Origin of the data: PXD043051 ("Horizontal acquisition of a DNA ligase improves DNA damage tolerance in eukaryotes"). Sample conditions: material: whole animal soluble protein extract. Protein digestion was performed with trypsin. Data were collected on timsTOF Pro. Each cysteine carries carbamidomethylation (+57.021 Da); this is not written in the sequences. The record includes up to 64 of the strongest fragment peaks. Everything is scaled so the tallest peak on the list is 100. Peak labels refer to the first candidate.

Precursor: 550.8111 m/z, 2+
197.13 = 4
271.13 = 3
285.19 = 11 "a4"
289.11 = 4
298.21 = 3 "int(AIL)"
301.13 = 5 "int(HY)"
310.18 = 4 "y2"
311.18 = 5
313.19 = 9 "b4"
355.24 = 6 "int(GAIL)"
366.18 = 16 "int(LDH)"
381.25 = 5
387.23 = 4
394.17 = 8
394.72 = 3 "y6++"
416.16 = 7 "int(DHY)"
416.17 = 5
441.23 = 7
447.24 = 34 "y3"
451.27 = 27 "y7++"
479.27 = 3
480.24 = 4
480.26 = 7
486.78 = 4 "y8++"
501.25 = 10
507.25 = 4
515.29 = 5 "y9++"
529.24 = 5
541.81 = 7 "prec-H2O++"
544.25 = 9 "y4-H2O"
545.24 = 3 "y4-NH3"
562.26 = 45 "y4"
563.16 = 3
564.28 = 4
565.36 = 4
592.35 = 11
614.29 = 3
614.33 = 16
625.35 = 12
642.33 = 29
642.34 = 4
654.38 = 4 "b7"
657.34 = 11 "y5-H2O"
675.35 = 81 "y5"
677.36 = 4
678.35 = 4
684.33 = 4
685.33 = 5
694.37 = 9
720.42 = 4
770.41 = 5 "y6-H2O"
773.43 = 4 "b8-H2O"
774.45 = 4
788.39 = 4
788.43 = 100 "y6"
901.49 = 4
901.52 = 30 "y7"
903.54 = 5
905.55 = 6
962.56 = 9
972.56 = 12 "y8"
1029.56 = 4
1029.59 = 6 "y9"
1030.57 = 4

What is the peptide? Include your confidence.
AGAILLDHYK
Certainty: 99%
Lower-ranked matches: none close